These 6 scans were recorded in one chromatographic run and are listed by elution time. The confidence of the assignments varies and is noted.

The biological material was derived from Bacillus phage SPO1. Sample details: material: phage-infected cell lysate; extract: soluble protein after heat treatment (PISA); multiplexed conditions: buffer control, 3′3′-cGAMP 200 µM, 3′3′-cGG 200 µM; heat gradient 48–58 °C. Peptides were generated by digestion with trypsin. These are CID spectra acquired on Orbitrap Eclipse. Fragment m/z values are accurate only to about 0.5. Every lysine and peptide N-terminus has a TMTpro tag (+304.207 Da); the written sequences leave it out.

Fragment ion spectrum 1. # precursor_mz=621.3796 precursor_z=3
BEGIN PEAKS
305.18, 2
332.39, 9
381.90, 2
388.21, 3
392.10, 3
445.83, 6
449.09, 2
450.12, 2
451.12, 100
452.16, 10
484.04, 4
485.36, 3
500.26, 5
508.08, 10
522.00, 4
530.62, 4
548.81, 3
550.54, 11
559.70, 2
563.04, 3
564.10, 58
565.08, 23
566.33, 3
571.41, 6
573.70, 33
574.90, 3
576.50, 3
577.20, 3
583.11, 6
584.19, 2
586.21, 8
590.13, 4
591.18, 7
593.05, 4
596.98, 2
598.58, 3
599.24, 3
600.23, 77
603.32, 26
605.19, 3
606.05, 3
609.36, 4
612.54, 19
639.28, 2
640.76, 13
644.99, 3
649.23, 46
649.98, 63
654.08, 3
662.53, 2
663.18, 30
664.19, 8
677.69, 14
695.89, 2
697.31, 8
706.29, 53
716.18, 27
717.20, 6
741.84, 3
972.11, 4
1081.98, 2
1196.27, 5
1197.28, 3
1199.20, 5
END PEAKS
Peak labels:
451.12  y1 +K
564.10  y2 +L
663.18  y3 +V
332.39  y3++
573.70  y8++
603.32  b3 +QGI
716.18  b4 +L
550.54  b8++
600.23  b9++ +V
649.98  b10++ +V
706.29  b11++ +L
677.69  y10-H2O++
586.21  b3-NH3
640.76  b10-H2O++
452.16  y1 isotope
565.08  y2 isotope
664.19  y3 isotope
717.20  b4 isotope
Peptide candidates:
1. QGILPDN(deam)GVVLK, probability 90%
Modifications: deamidation on N7
Molecular formula: C72[13C]14H146N16[15N]4O24
Calculated mass: 1861.1170 Da
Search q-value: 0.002

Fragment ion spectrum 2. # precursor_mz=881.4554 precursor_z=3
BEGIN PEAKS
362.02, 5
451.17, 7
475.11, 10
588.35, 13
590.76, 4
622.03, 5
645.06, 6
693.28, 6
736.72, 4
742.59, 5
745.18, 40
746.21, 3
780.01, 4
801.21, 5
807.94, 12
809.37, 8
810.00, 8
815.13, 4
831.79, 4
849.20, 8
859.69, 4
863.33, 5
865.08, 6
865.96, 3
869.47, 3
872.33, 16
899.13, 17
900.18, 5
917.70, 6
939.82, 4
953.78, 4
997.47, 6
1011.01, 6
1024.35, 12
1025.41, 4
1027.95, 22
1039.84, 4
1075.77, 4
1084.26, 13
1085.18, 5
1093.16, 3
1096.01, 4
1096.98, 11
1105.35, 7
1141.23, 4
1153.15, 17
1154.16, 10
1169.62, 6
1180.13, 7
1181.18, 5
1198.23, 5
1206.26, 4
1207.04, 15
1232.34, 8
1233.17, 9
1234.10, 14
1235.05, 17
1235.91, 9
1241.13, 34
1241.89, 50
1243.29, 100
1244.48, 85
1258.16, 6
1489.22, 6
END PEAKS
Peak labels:
451.17  y1 +K
622.03  y3 +GN
899.13  y5 +YN
1093.16  y7 +GD(na)
590.76  y8++ +S
745.18  y11++ +PLV
810.00  y12++ +E
917.70  y14++ +SE
1027.95  y16++ +GY
1084.26  y17++ +L
1141.23  y18++ +I
362.02  b1 +G
475.11  b2 +I
588.35  b3 +L
645.06  b4 +G
1024.35  b7 +YSE
872.33  b14++
953.78  b15++ +Y
1011.01  b16++ +N
1096.98  b18++ +GN
1232.34  b9-H2O
863.33  b14-H2O++
900.18  y5 isotope
1025.41  b7 isotope
Peptide candidates:
1. GILGYSEEPLVSGDYNGNK and a sodium ion in place of a proton (+21.982 Da), position not fixed by the fragments, probability 90%

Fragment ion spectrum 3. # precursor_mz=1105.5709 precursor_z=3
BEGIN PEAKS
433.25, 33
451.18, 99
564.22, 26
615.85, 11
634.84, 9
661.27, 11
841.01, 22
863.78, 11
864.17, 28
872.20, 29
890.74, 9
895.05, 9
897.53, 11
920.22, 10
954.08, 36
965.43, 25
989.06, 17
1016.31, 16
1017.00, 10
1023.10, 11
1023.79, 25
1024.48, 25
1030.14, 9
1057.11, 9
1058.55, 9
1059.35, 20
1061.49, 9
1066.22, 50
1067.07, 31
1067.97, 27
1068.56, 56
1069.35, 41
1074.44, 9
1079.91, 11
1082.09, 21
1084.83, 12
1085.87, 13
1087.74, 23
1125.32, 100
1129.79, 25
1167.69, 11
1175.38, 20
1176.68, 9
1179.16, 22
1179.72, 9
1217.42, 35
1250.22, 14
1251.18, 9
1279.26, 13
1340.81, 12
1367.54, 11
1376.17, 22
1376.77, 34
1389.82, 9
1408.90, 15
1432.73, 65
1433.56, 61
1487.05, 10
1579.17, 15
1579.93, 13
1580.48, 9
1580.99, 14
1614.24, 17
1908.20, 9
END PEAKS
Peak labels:
451.18  y1 +K
564.22  y2 +L
864.17  y5 +NDA
965.43  y6 +T
1066.22  y7 +T
1179.72  y8 +I
661.27  y10++ +AA
872.20  b12++
954.08  b13++ +Y
1068.56  b16++ +SAA
1125.32  b17++ +I
1175.38  b18++ +T
1340.81  b21++ +TND
1376.17  b22++ +A
1432.73  b23++ +L
1023.79  b15-H2O++
1059.35  b16-H2O++
433.25  b1 or y1-H2O
1067.07  y7 isotope
Peptide candidates:
1. QPDPVLQQM(ox)EQEYSAAITTNDALK, probability 98%
Modifications: oxidation on M9
Molecular formula: C131[13C]14H234N32[15N]4O49S
Calculated mass: 3313.6997 Da
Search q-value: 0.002

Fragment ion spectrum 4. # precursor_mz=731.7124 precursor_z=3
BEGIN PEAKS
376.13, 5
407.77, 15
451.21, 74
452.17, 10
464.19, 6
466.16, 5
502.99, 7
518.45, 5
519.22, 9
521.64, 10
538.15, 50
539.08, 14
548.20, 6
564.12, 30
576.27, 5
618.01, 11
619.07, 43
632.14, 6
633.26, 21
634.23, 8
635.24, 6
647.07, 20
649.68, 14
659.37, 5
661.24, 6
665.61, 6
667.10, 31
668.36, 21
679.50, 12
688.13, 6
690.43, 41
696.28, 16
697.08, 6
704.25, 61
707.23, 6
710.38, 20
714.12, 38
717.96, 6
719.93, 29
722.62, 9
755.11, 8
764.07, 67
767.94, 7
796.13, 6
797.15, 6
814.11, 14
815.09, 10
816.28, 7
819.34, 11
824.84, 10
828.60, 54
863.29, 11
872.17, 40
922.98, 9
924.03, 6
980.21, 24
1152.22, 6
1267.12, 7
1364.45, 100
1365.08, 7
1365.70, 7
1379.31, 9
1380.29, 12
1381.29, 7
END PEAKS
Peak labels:
451.21  y1 +K
538.15  y2 +S
667.10  y3 +E
814.11  y4 +M(ox)
407.77  y4++
464.19  y5++ +L
521.64  y6++ +D
376.13  b1 +A
618.01  b3 +EL
519.22  b6++ +SW(diox)L
576.27  b7++ +D
1379.31  b9 +DL
690.43  b9++
764.07  b10++ +M(ox)
828.60  b11++ +E
872.17  b12++ +S
796.13  y4-H2O
797.15  y4-NH3
819.34  b11-H2O++
452.17  y1 isotope
539.08  y2 isotope
Peptide candidates:
1. AELSW(diox)LDDLM(ox)ESK, probability 85%
Modifications: dioxidation on W5 and oxidation on M10
Molecular formula: C83[13C]14H155N17[15N]4O33S
Calculated mass: 2192.1168 Da
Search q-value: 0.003

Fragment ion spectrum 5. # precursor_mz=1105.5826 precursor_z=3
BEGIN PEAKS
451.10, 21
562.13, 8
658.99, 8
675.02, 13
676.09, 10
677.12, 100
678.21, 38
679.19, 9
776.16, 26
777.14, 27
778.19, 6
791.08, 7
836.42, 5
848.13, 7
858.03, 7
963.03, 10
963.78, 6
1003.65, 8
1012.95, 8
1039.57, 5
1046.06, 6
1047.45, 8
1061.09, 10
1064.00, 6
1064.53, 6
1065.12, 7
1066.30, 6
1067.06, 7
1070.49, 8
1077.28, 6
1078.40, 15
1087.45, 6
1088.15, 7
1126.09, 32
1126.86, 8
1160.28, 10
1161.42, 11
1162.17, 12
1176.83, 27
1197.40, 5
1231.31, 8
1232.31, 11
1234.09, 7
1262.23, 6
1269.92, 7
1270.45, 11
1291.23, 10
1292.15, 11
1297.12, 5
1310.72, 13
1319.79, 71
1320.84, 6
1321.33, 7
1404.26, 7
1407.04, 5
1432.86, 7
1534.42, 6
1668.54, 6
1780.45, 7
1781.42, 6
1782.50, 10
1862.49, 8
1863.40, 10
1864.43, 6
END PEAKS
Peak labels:
451.10  y1 +K
677.12  y3 +PE
791.08  y4 +N
848.13  y5 +G
963.03  y6 +D
1291.23  y9 +NLT
1077.28  y17++
1319.79  y22++
675.02  b4
776.16  b5 +T
1231.31  b10
1780.45  b15
658.99  y3-H2O
1160.28  b9 or y8-NH3
678.21  y3 isotope
1781.42  b15 isotope
Peptide candidates:
1. VSALTPSTVASDM(ox)SIELNLTDGNPEK via the M+1 peak, probability 50%
2. VSALTPSTVASDM(ox)SIELN(deam)LTDGNPEK, probability 50%
The 1 Da shift has two readings: isotope or deamidation.

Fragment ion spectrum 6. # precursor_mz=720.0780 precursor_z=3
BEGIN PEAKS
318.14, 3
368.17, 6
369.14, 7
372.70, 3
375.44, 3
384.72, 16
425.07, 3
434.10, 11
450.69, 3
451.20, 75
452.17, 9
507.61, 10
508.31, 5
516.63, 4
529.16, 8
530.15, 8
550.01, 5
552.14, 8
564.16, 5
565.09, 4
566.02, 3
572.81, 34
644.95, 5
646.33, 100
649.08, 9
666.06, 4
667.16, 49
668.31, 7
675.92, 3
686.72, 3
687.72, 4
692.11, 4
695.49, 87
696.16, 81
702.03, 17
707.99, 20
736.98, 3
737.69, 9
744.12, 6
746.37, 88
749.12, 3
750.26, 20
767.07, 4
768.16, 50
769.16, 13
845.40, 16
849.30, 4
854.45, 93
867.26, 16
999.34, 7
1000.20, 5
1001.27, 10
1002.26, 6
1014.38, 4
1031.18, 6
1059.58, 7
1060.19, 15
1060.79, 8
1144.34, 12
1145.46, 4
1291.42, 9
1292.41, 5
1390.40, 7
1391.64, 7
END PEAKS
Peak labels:
451.20  y1 +K
552.14  y2 +T
667.16  y3 +N(deam)
768.16  y4 +T
384.72  y4++
867.26  y5 +V
1014.38  y6 +F
707.99  y10++
744.12  b4
1031.18  b7 +GDD
1144.34  b8 +L
572.81  b8++
1291.42  b9 +F
646.33  b9++
1390.40  b10 +V
695.49  b10++
746.37  b11++ +T
854.45  b13++ +N(deam)T
649.08  y3-H2O
750.26  y4-H2O
849.30  y5-H2O
686.72  b10-H2O++
845.40  b13-H2O++
434.10  y1-NH3 or y5++
737.69  b11-H2O++ or b11-NH3++
452.17  y1 isotope
668.31  y3 isotope
769.16  y4 isotope
1145.46  b8 isotope
1292.41  b9 isotope
Peptide candidates:
1. VQLVGDDLFVTN(deam)TK, probability 98%
Modifications: deamidation on N12
Molecular formula: C85[13C]14H162N18[15N]4O30
Calculated mass: 2157.2178 Da
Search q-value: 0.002